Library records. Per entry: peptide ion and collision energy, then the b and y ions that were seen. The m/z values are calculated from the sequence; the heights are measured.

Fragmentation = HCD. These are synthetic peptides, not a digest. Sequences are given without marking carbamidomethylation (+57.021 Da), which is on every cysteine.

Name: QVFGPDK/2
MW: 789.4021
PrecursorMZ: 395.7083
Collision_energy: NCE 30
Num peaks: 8
147.11 40 y_1
228.13 7 b_2
262.14 8 y_2
282.14 22 y_5++
359.19 42 y_3
416.21 100 y_4
563.28 85 y_5
662.35 7 y_6

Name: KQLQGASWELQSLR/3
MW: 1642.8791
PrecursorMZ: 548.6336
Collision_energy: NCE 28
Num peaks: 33
175.12 10 y_1
249.66 1 b_4++
252.15 4 y_4++
257.16 2 b_2
278.17 2 b_5++
288.20 8 y_2
308.69 15 y_5++
313.68 3 b_6++
357.20 3 b_7++
370.24 4 b_3
373.21 2 y_6++
375.24 45 y_3
450.24 4 b_8++
466.25 7 y_7++
498.30 7 b_4
503.29 83 y_4
509.77 2 y_8++
514.76 8 b_9++
555.32 9 b_5
571.30 2 b_10++
616.38 100 y_5
626.36 23 b_6
635.33 1 b_11++
637.83 1 y_11++
713.39 36 b_7
745.42 62 y_6
758.40 1 y_13++
899.47 29 b_8
931.50 13 y_7
1018.53 9 y_8
1028.52 32 b_9
1141.60 4 b_10
1146.59 1 y_10

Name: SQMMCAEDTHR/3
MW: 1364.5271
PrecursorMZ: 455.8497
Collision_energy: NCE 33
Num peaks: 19
156.59 3 y_2++
175.12 48 y_1
207.12 9 y_3++
216.10 94 b_2
264.63 7 y_4++
312.18 20 y_2
329.15 3 y_5++
347.14 13 b_3
364.67 8 y_6++
413.23 61 y_3
444.69 53 y_7++
478.18 3 b_4
510.21 27 y_8++
528.25 61 y_4
575.73 10 y_9++
657.30 57 y_5
728.33 93 y_6
888.36 100 y_7
1019.40 23 y_8

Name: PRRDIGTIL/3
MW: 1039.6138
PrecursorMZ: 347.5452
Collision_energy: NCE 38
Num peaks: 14
132.10 57 y_1
205.63 9 b_3++
245.19 1 y_2
254.16 8 b_2
263.15 100 b_4++
319.69 7 b_5++
348.20 28 b_6++
394.24 1 y_7++
398.72 11 b_7++
410.26 3 b_3
525.29 4 b_4
638.37 1 b_5
695.39 2 b_6
796.44 1 b_7

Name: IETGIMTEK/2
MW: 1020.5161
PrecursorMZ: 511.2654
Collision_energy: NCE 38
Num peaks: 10
147.11 66 y_1
243.13 67 b_2
276.16 35 y_2
377.20 100 y_3
401.20 12 b_4
508.24 91 y_4
621.33 16 y_5
678.35 44 y_6
779.40 92 y_7
908.44 29 y_8

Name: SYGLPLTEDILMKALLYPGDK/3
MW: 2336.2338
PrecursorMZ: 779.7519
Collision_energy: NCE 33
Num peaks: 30
147.11 2 y_1
251.10 36 b_2
262.14 3 y_2
308.12 100 b_3
319.16 4 y_3
416.21 63 y_4
421.21 5 b_4
502.79 1 y_9++
518.26 1 b_5
568.31 1 y_10++
579.28 18 y_5
624.85 1 y_11++
681.40 2 y_12++
692.36 5 y_6
738.91 1 y_13++
803.43 2 y_14++
805.45 5 y_7
853.96 12 y_15++
876.48 9 y_8
910.50 3 y_16++
959.02 42 y_17++
1004.58 6 y_9
1015.57 2 y_18++
1044.08 5 y_19++
1135.62 7 y_10
1248.70 6 y_11
1361.79 2 y_12
1476.81 2 y_13
1605.86 2 y_14
1706.90 2 y_15

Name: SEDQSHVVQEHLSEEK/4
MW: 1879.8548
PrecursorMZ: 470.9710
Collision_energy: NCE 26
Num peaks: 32
147.11 3 y_1
217.08 17 b_2
276.16 9 y_2
303.16 1 y_5++
332.11 1 b_3
342.63 1 b_6++
371.69 3 y_6++
405.20 1 y_3
426.19 1 b_11+++
436.21 1 y_7++
445.56 2 y_11+++
463.88 1 b_12+++
474.57 6 y_12+++
492.23 6 y_4
500.24 2 y_8++
517.26 6 y_13+++
535.91 1 b_14+++
549.77 6 y_9++
555.60 100 y_14+++
598.61 18 y_15+++
605.31 7 y_5
667.84 5 y_11++
684.26 1 b_6
695.32 6 b_12++
711.35 10 y_12++
742.37 3 y_6
775.38 1 y_13++
803.36 1 b_14++
871.42 2 y_7
999.47 1 y_8
1098.54 1 y_9
1197.61 1 y_10

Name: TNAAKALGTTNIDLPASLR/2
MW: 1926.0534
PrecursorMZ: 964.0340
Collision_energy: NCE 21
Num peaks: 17
175.12 30 y_1
287.14 20 b_3
358.17 51 b_4
486.27 19 b_5
543.32 54 y_5
557.30 45 b_6
656.41 100 y_6
670.39 67 b_7
771.44 25 y_7
785.45 36 y_15++
998.56 22 y_9
1200.66 22 y_11
1257.68 94 y_12
1271.66 48 b_13
1370.76 45 y_13
1384.74 34 b_14
1441.80 59 y_14

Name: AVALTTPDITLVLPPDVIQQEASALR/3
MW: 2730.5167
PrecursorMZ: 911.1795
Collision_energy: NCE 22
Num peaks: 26
171.11 2 b_2
175.12 2 y_1
242.15 6 b_3
288.20 1 y_2
355.23 5 b_4
359.24 2 y_3
451.74 1 y_8++
456.28 4 b_5
508.28 2 y_9++
517.31 1 y_5
557.33 4 b_6
712.38 100 y_13++
768.92 10 y_14++
769.41 9 b_8
774.41 2 y_7
902.47 8 y_8
983.54 3 b_10
1015.55 2 y_9
1088.10 4 y_20++
1096.62 3 b_11
1138.63 3 y_21++
1195.69 8 b_12
1308.78 9 b_13
1326.70 5 y_12
1423.75 29 y_13
1536.84 2 y_14

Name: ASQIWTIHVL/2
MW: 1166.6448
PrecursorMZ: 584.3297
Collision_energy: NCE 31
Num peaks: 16
132.10 5 y_1
159.08 16 b_2
231.17 8 y_2
287.14 66 b_3
368.23 84 y_3
384.72 5 y_6++
400.22 22 b_4
481.31 23 y_4
505.30 2 y_8++
582.36 47 y_5
586.30 10 b_5
687.35 3 b_6
768.44 100 y_6
881.52 39 y_7
937.49 2 b_8
1009.58 3 y_8

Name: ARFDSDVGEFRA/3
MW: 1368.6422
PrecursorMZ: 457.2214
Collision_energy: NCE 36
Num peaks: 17
188.11 1 b_3++
228.15 6 b_2
245.62 1 b_4++
246.16 4 y_2
289.14 1 b_5++
346.65 1 b_6++
375.21 2 b_3
393.22 40 y_3
490.24 25 b_4
522.27 10 y_4
577.27 11 b_5
579.29 71 y_5
678.36 6 y_6
692.30 100 b_6
791.37 1 b_7
793.38 1 y_7
848.39 2 b_8

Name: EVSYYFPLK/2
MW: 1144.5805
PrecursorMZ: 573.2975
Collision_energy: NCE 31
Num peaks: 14
147.11 14 y_1
229.12 14 b_2
260.20 6 y_2
316.15 2 b_3
334.19 1 y_5++
357.25 100 y_3
415.73 3 y_6++
459.24 1 y_7++
479.21 1 b_4
504.32 47 y_4
667.38 58 y_5
830.44 22 y_6
917.48 75 y_7
1016.55 2 y_8